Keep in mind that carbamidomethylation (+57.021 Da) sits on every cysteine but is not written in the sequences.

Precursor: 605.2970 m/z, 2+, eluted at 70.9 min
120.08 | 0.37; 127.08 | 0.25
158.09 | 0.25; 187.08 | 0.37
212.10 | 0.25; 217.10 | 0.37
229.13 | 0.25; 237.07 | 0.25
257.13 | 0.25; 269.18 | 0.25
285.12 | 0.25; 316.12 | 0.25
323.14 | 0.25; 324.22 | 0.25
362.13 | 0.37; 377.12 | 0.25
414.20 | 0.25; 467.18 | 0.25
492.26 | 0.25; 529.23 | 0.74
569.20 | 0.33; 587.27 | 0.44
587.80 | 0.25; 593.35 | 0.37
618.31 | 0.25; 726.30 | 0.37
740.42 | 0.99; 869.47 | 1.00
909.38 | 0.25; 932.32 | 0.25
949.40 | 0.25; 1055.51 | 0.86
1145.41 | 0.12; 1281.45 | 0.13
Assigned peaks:
593.35 → y5
740.42 → y6
869.47 → y7
1055.51 → y9
212.10 → b3
158.09 → y1-NH3
323.14 → b4-H2O
316.12 → internal GEE
120.08 → immonium F
Suggested sequence: GPGEEFFSAIR
Confidence: confident
Modified residues: none | Calculated monoisotopic mass: 1208.5826 Da | Precursor mass error: -2.6 ppm | Backbone bonds with an ion: 5 of 10 | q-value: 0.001 | Observed mass: 1208.579 Da | Order not fixed by the main ion series: G1-P2, F7-R11

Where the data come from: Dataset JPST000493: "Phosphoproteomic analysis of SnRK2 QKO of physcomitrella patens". Experimental condition: organism: Physcomitrella patens. Digestion was done with trypsin. Spectra were acquired on TripleTOF 5600.